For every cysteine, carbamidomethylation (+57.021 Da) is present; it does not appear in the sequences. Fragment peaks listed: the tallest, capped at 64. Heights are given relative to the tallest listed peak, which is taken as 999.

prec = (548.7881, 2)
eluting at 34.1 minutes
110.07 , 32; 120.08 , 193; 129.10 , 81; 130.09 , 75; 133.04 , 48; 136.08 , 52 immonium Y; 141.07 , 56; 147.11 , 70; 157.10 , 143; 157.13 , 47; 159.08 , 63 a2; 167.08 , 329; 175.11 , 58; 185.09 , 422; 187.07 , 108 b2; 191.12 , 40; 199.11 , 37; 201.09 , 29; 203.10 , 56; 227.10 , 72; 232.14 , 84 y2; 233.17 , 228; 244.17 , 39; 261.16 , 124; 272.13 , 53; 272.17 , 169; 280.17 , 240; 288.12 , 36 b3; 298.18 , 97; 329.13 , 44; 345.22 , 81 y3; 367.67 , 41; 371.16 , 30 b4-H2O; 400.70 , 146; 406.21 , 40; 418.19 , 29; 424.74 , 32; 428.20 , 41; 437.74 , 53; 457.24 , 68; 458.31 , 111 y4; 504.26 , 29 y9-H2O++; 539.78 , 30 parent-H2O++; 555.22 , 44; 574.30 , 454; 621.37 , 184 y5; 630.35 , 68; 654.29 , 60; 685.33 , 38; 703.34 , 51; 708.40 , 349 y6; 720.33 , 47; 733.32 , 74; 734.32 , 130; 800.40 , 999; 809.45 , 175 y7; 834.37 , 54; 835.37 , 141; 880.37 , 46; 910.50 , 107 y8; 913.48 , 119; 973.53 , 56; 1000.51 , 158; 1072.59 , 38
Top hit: ADTTSYLIGR, 99%
Modified residues: none
Elemental formula: C47H77N13O17
Explained intensity: 20%
Cleavages seen: 7 of 9
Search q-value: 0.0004
Protein: Prolow-density lipoprotein receptor-related protein 1 (Lrp1, Q91ZX7)
Species: Mus musculus
Measured neutral mass: 1095.562 Da
Termini: one end was not made by the enzyme

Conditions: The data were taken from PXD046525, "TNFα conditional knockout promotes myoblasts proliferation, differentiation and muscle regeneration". Organism(s): Mus musculus. Conditions of this sample: material: primary myoblasts; genotype: floxed control (Tnf flox); time: 2 days differentiation; extract: cytoplasmic protein fraction. enzyme=trypsin. Recorded with HCD fragmentation (instrument: Orbitrap Exploris 480).